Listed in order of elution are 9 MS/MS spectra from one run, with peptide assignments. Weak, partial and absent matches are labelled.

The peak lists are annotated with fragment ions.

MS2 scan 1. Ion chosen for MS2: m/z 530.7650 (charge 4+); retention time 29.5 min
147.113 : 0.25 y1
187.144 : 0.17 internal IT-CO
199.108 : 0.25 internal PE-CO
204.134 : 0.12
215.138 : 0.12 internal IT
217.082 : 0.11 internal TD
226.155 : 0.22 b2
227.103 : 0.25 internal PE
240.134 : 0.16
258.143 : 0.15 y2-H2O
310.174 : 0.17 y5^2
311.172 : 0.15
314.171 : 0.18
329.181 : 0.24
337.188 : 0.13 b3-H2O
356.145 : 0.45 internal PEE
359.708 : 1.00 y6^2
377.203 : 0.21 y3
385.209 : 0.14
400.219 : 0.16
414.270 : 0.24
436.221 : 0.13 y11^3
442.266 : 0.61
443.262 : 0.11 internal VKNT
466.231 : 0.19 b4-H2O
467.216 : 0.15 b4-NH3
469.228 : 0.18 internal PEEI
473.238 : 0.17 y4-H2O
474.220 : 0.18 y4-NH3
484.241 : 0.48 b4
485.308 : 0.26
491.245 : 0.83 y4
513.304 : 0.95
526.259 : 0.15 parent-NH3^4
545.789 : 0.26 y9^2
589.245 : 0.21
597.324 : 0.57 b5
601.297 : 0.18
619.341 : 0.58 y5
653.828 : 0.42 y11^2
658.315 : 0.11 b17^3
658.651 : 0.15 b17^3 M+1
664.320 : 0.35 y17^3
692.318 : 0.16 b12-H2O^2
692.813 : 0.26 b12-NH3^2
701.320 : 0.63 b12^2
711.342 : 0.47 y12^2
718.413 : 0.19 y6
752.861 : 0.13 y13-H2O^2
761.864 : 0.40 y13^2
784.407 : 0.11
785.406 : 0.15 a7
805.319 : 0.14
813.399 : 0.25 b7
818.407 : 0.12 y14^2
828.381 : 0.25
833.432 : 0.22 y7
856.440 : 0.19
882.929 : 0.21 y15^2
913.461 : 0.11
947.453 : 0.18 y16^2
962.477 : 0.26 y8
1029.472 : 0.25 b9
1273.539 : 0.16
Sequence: KPEEITDSEKEDVKNTEK with an M+1 precursor 99%
Modified residues: none; Formula: C88H147N23O37; Taxon: Segatella baroniae; Stretches of unproven order: S8-E9, T16-E17

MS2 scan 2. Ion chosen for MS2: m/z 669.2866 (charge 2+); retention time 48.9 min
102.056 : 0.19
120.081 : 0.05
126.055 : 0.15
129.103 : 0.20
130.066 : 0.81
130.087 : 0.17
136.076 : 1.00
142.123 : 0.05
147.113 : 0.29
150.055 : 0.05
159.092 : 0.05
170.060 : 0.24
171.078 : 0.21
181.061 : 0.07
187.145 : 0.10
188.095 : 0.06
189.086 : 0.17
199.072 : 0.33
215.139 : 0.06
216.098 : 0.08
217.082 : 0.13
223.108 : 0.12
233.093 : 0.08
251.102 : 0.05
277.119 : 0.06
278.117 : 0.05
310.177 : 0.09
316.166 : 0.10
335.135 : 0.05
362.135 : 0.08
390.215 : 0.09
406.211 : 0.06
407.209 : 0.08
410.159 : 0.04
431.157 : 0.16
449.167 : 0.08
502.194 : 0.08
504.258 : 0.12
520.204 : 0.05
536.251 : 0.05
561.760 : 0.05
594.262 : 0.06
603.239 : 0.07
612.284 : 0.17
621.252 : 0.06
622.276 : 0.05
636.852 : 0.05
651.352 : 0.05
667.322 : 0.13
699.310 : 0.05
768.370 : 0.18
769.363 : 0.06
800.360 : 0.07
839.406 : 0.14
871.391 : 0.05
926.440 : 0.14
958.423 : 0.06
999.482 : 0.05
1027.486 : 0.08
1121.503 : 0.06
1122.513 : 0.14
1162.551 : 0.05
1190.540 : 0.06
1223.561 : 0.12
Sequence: no peptide assigned

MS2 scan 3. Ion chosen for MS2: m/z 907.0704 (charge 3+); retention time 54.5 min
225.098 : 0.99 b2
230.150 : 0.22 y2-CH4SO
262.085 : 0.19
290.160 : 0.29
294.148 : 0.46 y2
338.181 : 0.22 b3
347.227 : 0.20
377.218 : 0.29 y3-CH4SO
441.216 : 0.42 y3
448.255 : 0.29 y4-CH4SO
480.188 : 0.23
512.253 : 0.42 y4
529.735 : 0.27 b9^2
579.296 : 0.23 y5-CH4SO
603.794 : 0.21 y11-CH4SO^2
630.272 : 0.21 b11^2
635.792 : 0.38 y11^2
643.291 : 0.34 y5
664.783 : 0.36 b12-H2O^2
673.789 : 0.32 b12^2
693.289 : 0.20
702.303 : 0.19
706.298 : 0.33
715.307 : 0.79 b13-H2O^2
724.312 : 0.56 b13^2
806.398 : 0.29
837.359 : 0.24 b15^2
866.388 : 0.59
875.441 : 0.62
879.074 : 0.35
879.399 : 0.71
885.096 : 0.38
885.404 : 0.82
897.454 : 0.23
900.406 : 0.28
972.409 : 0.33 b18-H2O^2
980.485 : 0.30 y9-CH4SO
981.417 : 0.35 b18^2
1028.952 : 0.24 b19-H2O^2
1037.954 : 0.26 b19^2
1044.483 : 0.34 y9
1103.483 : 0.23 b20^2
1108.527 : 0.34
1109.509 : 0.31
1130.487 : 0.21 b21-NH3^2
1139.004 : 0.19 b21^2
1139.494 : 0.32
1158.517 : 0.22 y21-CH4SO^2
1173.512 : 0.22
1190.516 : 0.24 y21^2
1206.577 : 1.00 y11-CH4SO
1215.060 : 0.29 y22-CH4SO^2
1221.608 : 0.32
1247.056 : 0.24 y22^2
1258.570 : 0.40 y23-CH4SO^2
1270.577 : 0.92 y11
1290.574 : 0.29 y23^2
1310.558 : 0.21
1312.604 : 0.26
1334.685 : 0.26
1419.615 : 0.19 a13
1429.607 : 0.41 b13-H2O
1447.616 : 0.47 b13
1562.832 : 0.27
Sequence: HSLYGNRDDNSSTPESNSLMAFM(ox)K with an M+2 precursor 99%
Modified residues: oxidation on M23; Formula: C112H173N33O42S2; Taxon: Segatella baroniae; Stretches of unproven order: Y4-D9, N10-S11, P14-E15, S16-S18, M23-K24

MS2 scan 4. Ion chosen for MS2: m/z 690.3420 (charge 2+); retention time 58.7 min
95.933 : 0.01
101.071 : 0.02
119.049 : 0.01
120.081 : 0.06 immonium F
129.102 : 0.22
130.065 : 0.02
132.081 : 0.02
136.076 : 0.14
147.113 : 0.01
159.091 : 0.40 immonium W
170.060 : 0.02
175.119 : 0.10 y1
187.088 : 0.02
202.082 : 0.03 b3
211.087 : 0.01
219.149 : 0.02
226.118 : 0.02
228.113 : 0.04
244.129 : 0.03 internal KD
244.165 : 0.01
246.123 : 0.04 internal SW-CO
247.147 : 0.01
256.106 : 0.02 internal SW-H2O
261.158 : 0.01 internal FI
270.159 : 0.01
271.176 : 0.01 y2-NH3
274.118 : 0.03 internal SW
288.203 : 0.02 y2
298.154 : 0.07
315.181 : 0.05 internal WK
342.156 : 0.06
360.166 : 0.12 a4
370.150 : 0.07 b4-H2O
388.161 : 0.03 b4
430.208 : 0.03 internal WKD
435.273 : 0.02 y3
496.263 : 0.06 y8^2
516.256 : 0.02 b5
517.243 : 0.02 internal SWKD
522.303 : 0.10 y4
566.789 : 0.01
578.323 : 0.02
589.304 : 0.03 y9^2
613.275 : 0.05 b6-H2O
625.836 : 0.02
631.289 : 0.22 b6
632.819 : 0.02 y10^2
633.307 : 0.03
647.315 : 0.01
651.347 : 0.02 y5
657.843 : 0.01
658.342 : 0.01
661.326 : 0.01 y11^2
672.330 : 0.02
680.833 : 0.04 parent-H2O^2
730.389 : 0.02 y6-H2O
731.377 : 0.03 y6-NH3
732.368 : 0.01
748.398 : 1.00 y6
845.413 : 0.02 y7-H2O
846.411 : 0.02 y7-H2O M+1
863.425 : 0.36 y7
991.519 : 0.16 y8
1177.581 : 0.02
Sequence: GGSWKDPESFIR with an M+1 precursor 99%
Modified residues: none; Formula: C62H91N17O19; Taxon: Segatella baroniae; Stretches of unproven order: none

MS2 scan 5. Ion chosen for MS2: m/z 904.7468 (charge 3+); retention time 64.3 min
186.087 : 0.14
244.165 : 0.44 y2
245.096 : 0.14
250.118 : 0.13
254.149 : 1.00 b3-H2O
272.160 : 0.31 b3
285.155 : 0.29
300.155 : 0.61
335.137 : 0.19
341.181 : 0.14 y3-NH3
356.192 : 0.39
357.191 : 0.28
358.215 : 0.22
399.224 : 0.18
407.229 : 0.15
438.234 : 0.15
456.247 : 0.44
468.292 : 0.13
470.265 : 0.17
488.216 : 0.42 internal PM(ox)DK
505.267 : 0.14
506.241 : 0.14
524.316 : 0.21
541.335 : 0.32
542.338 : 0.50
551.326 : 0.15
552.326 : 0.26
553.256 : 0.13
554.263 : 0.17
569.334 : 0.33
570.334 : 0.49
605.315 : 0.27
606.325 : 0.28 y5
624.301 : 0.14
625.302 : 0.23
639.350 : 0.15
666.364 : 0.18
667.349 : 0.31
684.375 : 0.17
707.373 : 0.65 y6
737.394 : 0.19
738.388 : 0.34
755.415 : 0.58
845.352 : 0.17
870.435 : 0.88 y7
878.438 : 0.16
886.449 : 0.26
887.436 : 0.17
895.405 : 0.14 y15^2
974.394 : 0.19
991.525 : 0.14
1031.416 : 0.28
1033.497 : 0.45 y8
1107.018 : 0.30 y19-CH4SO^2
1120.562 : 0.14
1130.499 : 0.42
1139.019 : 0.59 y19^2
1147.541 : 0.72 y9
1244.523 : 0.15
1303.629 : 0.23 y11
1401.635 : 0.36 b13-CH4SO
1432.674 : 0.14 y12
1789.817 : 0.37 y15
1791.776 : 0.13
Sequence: ASIYPM(ox)DKPMEEGVNYYTTFNPK with an M+1 precursor 90%; alternatively ASIYPMDKPM(ox)EEGVNYYTTFNPK with an M+1 precursor 5%
Modified residues: oxidation on M6; Formula: C122H179N27O39S2; Taxon: Segatella baroniae; Stretches of unproven order: A1-I3, P5-K8, P9-E11, G13-V14, T19-N21, P22-K23

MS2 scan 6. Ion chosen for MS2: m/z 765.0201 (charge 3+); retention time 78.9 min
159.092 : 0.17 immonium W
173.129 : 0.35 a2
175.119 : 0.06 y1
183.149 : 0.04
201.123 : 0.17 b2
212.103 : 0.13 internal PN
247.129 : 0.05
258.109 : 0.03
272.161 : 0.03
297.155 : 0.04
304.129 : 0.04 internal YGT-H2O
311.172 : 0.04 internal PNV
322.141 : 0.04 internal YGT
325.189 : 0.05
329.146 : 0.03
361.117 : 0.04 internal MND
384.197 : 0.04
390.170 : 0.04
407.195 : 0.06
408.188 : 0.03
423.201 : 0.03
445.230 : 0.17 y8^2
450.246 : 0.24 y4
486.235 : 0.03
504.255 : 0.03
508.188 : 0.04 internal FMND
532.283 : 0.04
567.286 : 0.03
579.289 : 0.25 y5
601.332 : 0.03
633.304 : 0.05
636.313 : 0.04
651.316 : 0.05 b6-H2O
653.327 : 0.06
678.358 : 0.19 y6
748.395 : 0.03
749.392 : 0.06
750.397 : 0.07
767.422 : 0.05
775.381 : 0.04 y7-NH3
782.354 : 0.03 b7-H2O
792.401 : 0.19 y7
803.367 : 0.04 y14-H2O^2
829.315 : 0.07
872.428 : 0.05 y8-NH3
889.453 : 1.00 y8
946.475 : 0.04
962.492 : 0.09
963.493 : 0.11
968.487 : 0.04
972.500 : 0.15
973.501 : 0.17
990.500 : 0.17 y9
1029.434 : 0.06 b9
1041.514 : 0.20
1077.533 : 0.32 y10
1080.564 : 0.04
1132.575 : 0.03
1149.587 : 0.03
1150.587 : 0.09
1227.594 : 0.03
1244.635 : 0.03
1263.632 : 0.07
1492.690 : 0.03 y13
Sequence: TVYGTFMNDWSTPNVEGFAR with an M+1 precursor 99%
Modified residues: none; Formula: C103H146N26O32S; Taxon: Segatella baroniae; Stretches of unproven order: T1-V2, Y3-M7, N8-D9, G17-A19

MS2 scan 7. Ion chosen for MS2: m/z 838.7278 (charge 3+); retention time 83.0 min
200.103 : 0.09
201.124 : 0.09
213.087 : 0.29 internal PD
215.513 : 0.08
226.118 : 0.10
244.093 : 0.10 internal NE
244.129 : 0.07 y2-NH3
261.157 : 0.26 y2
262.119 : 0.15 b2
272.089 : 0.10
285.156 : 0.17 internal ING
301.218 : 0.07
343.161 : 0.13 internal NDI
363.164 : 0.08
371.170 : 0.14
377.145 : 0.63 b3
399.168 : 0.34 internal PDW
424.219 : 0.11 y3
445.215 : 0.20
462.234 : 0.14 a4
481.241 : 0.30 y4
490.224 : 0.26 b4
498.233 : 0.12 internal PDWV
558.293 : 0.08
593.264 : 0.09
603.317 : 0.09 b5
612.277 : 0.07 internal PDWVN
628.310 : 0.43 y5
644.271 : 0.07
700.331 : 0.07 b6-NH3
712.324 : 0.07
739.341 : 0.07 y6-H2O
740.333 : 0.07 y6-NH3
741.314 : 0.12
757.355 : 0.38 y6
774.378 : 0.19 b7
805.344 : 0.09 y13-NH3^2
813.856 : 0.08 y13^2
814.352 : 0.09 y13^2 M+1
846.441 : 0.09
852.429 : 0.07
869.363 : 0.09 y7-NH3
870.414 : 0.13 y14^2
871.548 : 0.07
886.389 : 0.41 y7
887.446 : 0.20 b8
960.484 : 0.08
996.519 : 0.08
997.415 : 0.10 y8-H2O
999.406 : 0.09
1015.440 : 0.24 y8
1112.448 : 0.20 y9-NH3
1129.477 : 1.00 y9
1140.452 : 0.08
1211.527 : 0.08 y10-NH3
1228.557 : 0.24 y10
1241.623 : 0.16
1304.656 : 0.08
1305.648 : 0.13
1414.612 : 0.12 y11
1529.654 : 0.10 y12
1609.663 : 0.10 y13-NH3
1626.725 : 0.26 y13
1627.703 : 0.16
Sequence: FNDIINGLPDWVNEEEFGYNK with an M+1 precursor 99%
Modified residues: none; Formula: C115H161N27O37; Taxon: Segatella baroniae; Stretches of unproven order: F1-N2, N6-G7, N20-K21

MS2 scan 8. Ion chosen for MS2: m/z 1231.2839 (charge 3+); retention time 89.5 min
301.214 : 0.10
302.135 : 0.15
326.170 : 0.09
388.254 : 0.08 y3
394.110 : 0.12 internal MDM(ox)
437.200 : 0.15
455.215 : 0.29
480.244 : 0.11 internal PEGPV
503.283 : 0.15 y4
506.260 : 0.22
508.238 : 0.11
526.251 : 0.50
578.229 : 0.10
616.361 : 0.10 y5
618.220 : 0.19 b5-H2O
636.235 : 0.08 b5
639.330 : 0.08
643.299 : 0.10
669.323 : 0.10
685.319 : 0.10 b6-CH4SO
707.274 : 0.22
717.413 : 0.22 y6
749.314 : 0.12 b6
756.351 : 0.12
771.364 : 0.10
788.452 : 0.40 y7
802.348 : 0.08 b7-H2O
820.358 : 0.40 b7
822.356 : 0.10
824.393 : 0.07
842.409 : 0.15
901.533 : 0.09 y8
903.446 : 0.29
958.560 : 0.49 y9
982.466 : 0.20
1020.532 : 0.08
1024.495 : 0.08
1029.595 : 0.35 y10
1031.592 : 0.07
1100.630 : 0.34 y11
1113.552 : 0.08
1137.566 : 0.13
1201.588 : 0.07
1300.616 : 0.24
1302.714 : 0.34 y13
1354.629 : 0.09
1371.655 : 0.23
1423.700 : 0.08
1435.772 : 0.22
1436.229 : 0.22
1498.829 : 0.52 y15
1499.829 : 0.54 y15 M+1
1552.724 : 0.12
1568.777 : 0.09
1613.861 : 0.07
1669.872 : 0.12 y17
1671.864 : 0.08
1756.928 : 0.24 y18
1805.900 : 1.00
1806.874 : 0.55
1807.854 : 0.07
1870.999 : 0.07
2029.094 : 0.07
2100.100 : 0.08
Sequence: EIMDM(ox)LAPEGPVYQAGTLSGNPVAMAAGIATLDQLK with an M+3 precursor 55%; alternatively EIM(ox)DMLAPEGPVYQAGTLSGNPVAMAAGIATLDQLK with an M+3 precursor 30%
Taxon: Segatella baroniae

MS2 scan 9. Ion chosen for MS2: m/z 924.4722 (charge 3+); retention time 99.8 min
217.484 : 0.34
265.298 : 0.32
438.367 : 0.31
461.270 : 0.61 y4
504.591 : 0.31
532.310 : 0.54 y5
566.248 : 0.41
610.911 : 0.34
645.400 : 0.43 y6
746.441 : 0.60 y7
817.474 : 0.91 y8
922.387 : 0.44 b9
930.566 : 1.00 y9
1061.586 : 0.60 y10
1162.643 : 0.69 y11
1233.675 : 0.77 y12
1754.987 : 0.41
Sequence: ASIAEM(ox)ATMGTSVASIATMIATIANLSK with an M+1 precursor 45%; alternatively ASIAEMATM(ox)GTSVASIATMIATIANLSK with an M+1 precursor 45%
Taxon: Segatella baroniae

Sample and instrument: The material is from Segatella baroniae B14. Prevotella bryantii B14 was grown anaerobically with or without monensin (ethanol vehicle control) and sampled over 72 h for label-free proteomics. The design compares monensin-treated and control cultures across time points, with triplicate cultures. Protein extraction, SDS-PAGE, in-gel tryptic digest, STAGE tips; nano-LC (C18, 110 min gradient) on Q Exactive HF-X, label-free quantification with MaxQuant. Conditions of this sample: strain: B14; material: cells; medium: M2-B. The sample was digested using trypsin. Precursors were fragmented using HCD.